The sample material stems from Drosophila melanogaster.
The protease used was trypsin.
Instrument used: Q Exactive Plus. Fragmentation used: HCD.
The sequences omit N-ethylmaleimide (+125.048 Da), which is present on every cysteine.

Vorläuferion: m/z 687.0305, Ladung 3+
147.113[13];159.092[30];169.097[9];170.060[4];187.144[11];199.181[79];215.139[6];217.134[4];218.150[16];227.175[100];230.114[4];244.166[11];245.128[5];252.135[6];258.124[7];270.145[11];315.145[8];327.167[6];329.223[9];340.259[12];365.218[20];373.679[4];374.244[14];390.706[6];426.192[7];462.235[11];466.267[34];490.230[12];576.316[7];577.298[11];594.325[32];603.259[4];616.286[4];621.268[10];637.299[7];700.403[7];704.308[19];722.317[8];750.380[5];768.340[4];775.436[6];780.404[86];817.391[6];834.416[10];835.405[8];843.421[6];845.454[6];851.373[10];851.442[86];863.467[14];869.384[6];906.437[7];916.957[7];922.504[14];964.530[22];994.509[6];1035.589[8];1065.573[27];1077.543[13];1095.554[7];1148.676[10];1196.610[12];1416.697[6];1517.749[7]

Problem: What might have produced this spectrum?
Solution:
#1 ILFPATGYMTLAWQTFAK (0.99)

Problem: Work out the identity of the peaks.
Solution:
- y1, 147.113
- W immonium, 159.092
- int PA, 169.097
- int TL-CO, 187.144
- a2, 199.181
- int TL, 215.139
- int FP-CO, 217.134
- y2, 218.150
- b2, 227.175
- int QT, 230.114
- int FP, 245.128
- int PAT-H2O, 252.135
- int AW, 258.124
- int PAT, 270.145
- int WQ, 315.145
- int PATG, 327.167
- y3, 365.218
- b3, 374.244
- y6²⁺, 390.706
- y4, 466.267
- int PATGY, 490.230
- y5-H2O, 576.316
- y5-NH3, 577.298
- y5, 594.325
- int PATGYM, 621.268
- b7, 700.403
- y6, 780.404
- y7-NH3, 834.416
- y15²⁺, 843.421
- b8-H2O, 845.454
- y7, 851.442
- b8, 863.467
- y16²⁺, 916.957
- y8, 964.530
- b9, 994.509
- y9, 1065.573
- b10-H2O, 1077.543
- b10, 1095.554
- y10, 1196.610
- y12, 1416.697
- y13, 1517.749